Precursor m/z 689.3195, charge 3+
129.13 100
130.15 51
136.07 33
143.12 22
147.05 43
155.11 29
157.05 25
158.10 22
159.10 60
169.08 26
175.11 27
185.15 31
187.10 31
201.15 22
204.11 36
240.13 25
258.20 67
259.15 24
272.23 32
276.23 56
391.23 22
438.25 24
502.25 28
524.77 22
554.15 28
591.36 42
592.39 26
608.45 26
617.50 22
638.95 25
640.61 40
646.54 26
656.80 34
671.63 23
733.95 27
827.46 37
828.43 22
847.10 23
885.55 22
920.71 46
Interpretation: unassigned
Neutral mass: 2064.937 Da

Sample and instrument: Source organism: Mus musculus. Instrument used: Orbitrap Fusion Lumos. Fragment m/z values are accurate only to about 0.5.